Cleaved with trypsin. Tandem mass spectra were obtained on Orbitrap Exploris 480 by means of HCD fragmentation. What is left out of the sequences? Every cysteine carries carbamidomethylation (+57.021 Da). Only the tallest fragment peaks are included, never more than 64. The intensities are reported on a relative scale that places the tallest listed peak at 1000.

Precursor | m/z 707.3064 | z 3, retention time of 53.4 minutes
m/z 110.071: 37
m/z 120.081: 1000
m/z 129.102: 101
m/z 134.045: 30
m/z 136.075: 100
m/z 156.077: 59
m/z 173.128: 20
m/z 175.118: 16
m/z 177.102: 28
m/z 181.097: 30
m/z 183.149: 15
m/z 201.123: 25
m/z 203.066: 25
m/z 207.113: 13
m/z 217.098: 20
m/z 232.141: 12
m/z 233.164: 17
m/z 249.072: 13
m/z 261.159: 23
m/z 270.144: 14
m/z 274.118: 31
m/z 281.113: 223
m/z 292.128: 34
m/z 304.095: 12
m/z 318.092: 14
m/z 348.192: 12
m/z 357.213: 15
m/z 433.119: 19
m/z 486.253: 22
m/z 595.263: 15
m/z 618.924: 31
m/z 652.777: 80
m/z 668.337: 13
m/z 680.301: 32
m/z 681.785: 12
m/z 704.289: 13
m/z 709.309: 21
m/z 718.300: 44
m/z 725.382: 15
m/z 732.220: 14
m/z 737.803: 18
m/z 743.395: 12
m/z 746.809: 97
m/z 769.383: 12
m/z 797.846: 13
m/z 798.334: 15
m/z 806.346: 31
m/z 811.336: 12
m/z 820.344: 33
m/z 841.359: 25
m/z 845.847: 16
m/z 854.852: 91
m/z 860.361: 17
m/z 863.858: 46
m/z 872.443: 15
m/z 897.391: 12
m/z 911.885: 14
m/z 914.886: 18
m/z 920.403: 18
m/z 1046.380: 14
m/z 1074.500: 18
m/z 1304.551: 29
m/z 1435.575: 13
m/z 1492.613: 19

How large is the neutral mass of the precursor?
Subtract 1.00728 from the m/z and multiply the result by 3: 2118.897 Da.

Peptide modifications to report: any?
No reportable modification.

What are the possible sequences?
KVEEKEESDDDMGFSLFD
Match confidence: confident

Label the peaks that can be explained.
[(134.045, "y1"), (281.113, "y2"), (357.213, "b3"), (486.253, "b4"), (743.395, "b6"), (872.443, "b7"), (1074.500, "b9"), (595.263, "b10^2"), (1304.551, "b11"), (652.777, "b11^2"), (1435.575, "b12"), (718.300, "b12^2"), (1492.613, "b13"), (746.809, "b13^2"), (820.344, "b14^2"), (863.858, "b15^2"), (920.403, "b16^2"), (725.382, "b6-H2O"), (737.803, "b13-H2O^2"), (811.336, "b14-H2O^2"), (854.852, "b15-H2O^2"), (911.885, "b16-NH3^2"), (173.128, "internal-SL-CO"), (201.123, "internal-SL"), (203.066, "internal-SD"), (233.164, "internal-LF-CO"), (261.159, "internal-LF"), (274.118, "internal-GFS-H2O"), (292.128, "internal-GFS"), (304.095, "internal-DMG"), (318.092, "internal-SDD"), (348.192, "internal-FSL"), (433.119, "internal-SDDD"), (120.081, "immonium F")]